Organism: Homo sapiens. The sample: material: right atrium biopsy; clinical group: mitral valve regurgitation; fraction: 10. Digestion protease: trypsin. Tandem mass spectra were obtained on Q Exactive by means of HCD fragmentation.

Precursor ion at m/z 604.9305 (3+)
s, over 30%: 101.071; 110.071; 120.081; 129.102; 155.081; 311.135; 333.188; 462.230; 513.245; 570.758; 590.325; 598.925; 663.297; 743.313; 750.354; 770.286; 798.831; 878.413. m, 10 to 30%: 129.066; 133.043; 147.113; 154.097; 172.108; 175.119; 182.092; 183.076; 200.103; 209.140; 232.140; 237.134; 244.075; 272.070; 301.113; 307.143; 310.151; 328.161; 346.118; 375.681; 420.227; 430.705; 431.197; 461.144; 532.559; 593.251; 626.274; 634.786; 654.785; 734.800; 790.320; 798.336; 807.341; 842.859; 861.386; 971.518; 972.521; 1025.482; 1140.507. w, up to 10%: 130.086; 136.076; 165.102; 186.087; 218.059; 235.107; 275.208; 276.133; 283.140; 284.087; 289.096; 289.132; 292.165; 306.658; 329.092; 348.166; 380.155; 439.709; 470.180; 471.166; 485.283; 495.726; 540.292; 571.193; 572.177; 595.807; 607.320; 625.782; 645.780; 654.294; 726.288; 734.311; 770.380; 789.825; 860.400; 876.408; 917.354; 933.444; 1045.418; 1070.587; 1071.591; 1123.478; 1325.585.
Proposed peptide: QAQC[Carbamidomethyl]GQDFQC[Carbamidomethyl]KETGR, secure
Modifications: carbamidomethylation on C4 and carbamidomethylation on C10
Share of listed intensity explained: 70%
Source protein: Complement component C8 alpha chain (C8A, P07357)
Organism: Homo sapiens
Fragment assignments: 101.071: a1, 120.081: Imm-F, 133.043: Imm-C(cam), 172.108: a2, 175.119: y1, 182.092: b2-18, 183.076: b2-17, 186.087: int. GQ, 200.103: b2, 218.059: int. C[Carbamidomethyl]G, 232.140: y2, 276.133: int. FQ, 289.096: int. QC[Carbamidomethyl], 289.132: int. C[Carbamidomethyl]K, 301.113: int. GQD, 310.151: b3-18, 311.135: b3-17, 328.161: b3, 333.188: y3, 346.118: int. QC[Carbamidomethyl]G, 375.681: y6^2, 430.705: y7-18^2, 431.197: y7-17^2, 439.709: y7^2, 461.144: int. C[Carbamidomethyl]GQD, 462.230: y4, 470.180: b4-18, 471.166: b4-17, 513.245: y8^2, 570.758: y9^2, 590.325: y5, 598.925: precursor-18^3, 625.782: y10-18^2, 626.274: y10-17^2, 634.786: y10^2, 654.294: y11-18^2, 654.785: y11-17^2, 663.297: y11^2, 734.311: y12-18^2, 734.800: y12-17^2, 743.313: y12^2, 750.354: y6, 770.286: b7-18, 798.336: y13-18^2, 798.831: y13-17^2, 807.341: y13^2, 842.859: y14^2, 860.400: y7-18, 861.386: y7-17, 878.413: y7, 917.354: b8-18, 1025.482: y8, 1045.418: b9-18, 1123.478: y9-17, 1140.507: y9, 1325.585: y11